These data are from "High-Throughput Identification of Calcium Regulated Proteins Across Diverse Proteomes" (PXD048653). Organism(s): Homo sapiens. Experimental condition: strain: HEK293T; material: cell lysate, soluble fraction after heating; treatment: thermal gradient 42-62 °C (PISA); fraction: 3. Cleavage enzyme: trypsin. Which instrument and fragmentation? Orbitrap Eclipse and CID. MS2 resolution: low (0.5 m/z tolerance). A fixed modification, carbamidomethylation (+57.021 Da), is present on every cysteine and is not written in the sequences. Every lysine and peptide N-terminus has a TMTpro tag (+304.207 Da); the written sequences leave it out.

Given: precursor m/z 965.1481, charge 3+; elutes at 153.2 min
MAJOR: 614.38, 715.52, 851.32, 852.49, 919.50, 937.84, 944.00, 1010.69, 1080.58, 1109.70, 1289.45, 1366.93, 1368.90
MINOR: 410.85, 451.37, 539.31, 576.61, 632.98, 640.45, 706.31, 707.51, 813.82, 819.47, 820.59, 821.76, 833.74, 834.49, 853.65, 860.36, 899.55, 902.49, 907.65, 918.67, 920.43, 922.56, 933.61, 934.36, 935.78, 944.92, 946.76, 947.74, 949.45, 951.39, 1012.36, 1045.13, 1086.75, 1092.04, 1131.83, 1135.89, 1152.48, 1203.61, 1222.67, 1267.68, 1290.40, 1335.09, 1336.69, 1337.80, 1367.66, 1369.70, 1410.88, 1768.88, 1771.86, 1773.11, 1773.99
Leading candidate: NGM[+15.9949]VEDWDSFQAILDHTYK
ID confidence: 99%
PTMs: oxidation on M3
Monoisotopic mass: 2892.4249 Da
Mass error: -0.9 ppm
Intensity explained: 22%
Bonds covered: 10 of 18
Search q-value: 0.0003
From protein: Actin-like protein 6A (ACTL6A, O96019)
Residues: 90-108
Taxon: Homo sapiens
Order not shown by the fragments: N1-M3, E5-W7, S9-Q11, A12-I13, L14-D15
Fragment assignments:
y1	451.37
y2	614.38
y8++	632.98
y3	715.52
y11++	813.82
b5 or b12++	851.32
y4	852.49
y4 isotope	853.65
b13++	907.65
b6-NH3 or y5-H2O	949.45
y6	1080.58
y15++	1086.75
y16++	1135.89
b7	1152.48
b8	1267.68